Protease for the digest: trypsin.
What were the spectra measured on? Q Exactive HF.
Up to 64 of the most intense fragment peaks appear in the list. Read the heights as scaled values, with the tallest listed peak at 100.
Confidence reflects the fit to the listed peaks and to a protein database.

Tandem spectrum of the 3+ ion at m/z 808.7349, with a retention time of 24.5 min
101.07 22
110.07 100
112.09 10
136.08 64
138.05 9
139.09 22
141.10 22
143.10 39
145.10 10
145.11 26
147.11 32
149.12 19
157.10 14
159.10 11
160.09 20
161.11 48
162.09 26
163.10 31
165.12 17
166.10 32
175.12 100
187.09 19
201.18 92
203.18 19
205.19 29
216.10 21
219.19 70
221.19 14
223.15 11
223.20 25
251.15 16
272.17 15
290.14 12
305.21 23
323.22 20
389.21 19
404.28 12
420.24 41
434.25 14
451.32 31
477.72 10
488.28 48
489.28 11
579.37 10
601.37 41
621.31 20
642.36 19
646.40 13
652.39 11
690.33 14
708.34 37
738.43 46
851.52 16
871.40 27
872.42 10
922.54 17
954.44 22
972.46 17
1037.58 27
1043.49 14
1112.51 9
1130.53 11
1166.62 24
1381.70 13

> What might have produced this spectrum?
(+304.21)-DSGGSYTASQEDALHIVVDR (prob. 0.99)

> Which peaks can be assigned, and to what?
175.12 (y1+); 110.07 (immonium H); 136.08 (immonium Y); 488.28 (y4+); 738.43 (y6+); 420.24 (b1+); 601.37 (y5+); 708.34 (b5+); 1037.58 (y9+); 871.40 (b6+); 1166.62 (y10+); 305.21 (tag ion); 954.44 (b7-H2O+); 101.07 (immonium Q); 216.10 (SQ internal); 621.31 (b4+); 389.21 (y3+); 922.54 (y8+); 972.46 (b7+); 251.15 (LH internal); 690.33 (b5-H2O+); 1043.49 (b8+); 1381.70 (y12+); 290.14 (y2+); 223.15 (LH-CO internal); 1130.53 (b9+); 112.09 (immonium R-NH3); 1112.51 (b9-H2O+)